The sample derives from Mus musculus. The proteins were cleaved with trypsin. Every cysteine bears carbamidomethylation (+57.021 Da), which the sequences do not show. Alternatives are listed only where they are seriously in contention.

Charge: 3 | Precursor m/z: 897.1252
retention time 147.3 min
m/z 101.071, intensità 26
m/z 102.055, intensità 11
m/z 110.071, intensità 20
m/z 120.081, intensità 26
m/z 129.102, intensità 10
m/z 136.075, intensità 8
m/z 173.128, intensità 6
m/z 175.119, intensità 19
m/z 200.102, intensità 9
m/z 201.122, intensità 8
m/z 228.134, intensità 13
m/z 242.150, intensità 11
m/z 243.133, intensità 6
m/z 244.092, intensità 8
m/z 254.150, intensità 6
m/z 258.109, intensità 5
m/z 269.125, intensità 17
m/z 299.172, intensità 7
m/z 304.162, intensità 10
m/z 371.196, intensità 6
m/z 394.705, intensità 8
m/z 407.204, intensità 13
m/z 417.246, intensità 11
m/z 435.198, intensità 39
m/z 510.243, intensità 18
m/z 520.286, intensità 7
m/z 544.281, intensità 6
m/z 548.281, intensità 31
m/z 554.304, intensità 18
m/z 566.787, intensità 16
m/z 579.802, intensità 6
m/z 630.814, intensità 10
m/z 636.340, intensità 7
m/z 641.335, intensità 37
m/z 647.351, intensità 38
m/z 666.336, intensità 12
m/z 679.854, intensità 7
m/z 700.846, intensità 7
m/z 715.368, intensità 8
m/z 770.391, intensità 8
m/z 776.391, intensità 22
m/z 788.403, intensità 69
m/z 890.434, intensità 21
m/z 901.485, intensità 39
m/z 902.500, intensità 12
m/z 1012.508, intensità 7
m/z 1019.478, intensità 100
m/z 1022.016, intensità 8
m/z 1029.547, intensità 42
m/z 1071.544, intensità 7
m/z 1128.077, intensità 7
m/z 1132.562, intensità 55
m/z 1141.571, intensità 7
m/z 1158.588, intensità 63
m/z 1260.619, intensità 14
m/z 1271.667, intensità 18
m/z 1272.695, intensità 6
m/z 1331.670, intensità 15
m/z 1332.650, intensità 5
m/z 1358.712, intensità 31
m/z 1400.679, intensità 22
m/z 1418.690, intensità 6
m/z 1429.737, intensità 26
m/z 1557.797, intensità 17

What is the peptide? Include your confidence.
[Gln->pyro-Glu]-QSVHLVENEIQASIEQIFSHLER, 99%

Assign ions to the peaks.
175.119 y1, 304.162 y2, 417.246 y3, 554.304 y4, 641.335 y5, 788.403 y6, 394.705 y6++, 901.485 y7, 1029.547 y8, 1158.588 y9, 579.802 y9++, 1271.667 y10, 636.340 y10++, 1358.712 y11, 679.854 y11++, 1429.737 y12, 715.368 y12++, 1557.797 y13, 1022.016 y17++, 1071.544 y18++, 1128.077 y19++, 435.198 b4, 548.281 b5, 647.351 b6, 776.391 b7, 890.434 b8, 1019.478 b9, 510.243 b9++, 1132.562 b10, 566.787 b10++, 1260.619 b11, 630.814 b11++, 1331.670 b12, 666.336 b12++, 1418.690 b13, 770.391 y6-H2O, 1141.571 y9-NH3, 1400.679 b13-H2O, 700.846 b13-H2O++, 407.204 a4, 520.286 a5, 173.128 int(SI-CO), 200.102 int(QA), 201.122 int(SI), 242.150 int(IQ), 243.133 int(EI), 244.092 int(EN), 258.109 int(EQ), 101.071 immonium Q, 102.055 immonium E, 110.071 immonium H, 120.081 immonium F

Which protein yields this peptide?
Golgi SNAP receptor complex member 2 (Gosr2, O35166), residues 28 to 50.

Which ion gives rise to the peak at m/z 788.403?
The peak at m/z 788.403 is assigned to y6, which represents the last 6 residues (FSHLER), charge 1+.

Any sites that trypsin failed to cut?
None present.